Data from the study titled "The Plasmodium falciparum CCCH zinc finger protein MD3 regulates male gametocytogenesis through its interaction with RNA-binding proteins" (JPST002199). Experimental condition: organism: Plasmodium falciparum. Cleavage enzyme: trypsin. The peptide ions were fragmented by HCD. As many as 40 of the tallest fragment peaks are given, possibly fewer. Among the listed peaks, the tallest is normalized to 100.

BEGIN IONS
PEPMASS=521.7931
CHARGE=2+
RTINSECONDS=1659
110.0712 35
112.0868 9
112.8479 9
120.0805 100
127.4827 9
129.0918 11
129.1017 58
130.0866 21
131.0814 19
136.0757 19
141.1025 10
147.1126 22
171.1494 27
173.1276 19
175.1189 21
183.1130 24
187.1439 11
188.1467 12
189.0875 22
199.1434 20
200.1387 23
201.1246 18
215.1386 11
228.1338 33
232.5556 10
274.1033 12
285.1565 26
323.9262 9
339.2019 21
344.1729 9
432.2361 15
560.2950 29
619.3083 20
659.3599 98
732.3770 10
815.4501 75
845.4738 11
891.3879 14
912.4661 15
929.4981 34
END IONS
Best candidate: INGVVQAWR - 0.99
Modified residues: none | Calculated monoisotopic mass: 1041.5720 Da | Error: -0.3 ppm | Intensity explained: 40% | Backbone bonds with an ion: 7 of 8 | Residues the ladder does not order: A7-W8
Fragment annotation:
112.09 imm R-NH3
175.12 y1
200.14 a2
228.13 b2
285.16 b3
344.17 y2-NH3
432.24 y3
560.30 y4
659.36 y5
815.45 y7
912.47 y8-NH3
929.50 y8